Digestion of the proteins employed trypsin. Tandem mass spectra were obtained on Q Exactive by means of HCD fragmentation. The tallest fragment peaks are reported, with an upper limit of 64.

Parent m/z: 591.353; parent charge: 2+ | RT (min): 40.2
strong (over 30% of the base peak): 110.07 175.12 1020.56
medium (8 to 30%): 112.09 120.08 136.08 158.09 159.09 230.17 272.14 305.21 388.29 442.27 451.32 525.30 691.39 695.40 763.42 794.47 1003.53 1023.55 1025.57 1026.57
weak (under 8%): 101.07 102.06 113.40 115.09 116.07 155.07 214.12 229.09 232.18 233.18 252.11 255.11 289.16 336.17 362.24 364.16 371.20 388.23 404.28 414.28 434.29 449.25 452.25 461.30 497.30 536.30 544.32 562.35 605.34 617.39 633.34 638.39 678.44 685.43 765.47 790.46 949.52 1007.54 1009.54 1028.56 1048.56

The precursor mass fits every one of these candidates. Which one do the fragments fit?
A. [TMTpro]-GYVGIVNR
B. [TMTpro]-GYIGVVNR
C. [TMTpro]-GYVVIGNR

B.

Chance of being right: 99%
Ion assignments: 175.12 y(1) | 289.16 y(2) | 388.23 y(3) | 544.32 y(5) | 362.24 b(1) | 525.30 b(2) | 638.39 b(3) | 695.40 b(4) | 794.47 b(5) | 158.09 y(1)-NH3 | 272.14 y(2)-NH3 | 371.20 y(3)-NH3 | 497.30 a(2) | 112.09 immonium R-NH3 | 136.08 immonium Y | 305.21 intact tag